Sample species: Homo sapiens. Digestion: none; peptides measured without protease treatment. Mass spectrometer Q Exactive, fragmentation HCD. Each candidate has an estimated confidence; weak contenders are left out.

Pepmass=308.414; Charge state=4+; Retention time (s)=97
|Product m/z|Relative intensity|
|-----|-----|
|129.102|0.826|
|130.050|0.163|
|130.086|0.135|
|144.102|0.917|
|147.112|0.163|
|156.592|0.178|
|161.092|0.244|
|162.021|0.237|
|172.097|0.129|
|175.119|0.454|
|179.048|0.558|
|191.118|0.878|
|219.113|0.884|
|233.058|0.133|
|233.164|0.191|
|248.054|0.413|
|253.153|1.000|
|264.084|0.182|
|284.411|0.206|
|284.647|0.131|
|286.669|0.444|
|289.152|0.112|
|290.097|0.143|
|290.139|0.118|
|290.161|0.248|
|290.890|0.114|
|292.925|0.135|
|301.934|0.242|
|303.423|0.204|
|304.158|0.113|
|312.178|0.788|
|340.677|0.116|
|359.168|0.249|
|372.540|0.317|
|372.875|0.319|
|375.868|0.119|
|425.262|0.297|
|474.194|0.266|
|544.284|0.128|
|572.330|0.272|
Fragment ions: y2++ (156.592) | y1+ (175.119) | y6+++ (253.153) | y4++ (286.669) | p-NH3++++ (304.158) | y2+ (312.178) | b3+ (359.168) | y9+++ (372.540) | y9+++ isotope (372.875) | y3+ (425.262) | b4+ (474.194) | y4+ (572.330)
Call: DSRDGKFIHR
Assignment confidence: 0.99
Next best: none
Modified residues: none
Molecular formula: C52H83N19O16
Matched intensity: 37%
Bond coverage: 7 of 9
Source protein: Pre-mRNA-splicing factor CWC25 homolog (CWC25, Q9NXE8)
Precursor neutral mass: 1229.627 Da
Order not fixed by the main ion series: S2-R3, G5-K6